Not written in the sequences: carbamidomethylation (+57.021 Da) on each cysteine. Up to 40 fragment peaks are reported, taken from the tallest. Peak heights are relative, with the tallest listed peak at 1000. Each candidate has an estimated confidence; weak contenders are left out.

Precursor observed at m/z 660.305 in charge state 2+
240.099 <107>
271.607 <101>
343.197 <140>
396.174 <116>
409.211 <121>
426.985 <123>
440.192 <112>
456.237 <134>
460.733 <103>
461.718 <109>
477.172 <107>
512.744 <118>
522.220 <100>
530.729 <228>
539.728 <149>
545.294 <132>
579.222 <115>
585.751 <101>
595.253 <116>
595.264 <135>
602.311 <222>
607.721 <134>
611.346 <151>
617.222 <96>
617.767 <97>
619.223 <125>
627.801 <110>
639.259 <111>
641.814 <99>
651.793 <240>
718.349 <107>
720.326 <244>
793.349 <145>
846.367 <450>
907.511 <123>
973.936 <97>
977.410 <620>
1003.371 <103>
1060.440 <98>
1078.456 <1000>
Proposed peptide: LQTMEDQGNQR
Probability: 0.75
Close rivals: none in contention
Precursor neutral mass: 1318.595 Da
Marked peaks:
240.099 <107> (?)
271.607 <101> (?)
343.197 <140> (b3)
396.174 <116> (?)
409.211 <121> (?)
426.985 <123> (?)
440.192 <112> (?)
456.237 <134> (?)
460.733 <103> (?)
461.718 <109> (?)
477.172 <107> (?)
512.744 <118> (?)
522.220 <100> (?)
530.729 <228> (y9-H2O 2+)
539.728 <149> (y9 2+)
545.294 <132> (?)
579.222 <115> (?)
585.751 <101> (?)
595.253 <116> (y10-NH3 2+)
595.264 <135> (?)
602.311 <222> (?)
607.721 <134> (?)
611.346 <151> (?)
617.222 <96> (?)
617.767 <97> (?)
619.223 <125> (?)
627.801 <110> (?)
639.259 <111> (?)
641.814 <99> (?)
651.793 <240> (p-NH3 2+)
718.349 <107> (?)
720.326 <244> (?)
793.349 <145> (?)
846.367 <450> (b7)
907.511 <123> (?)
973.936 <97> (?)
977.410 <620> (y8)
1003.371 <103> (?)
1060.440 <98> (y9-H2O)
1078.456 <1000> (y9)

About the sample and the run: The sample was sourced from Homo sapiens. Sample conditions: strain: FreeStyle 293-F; material: cells; treatment: glucagon (1-29); dose: 1 µM; time: 10 min. Enzyme: trypsin.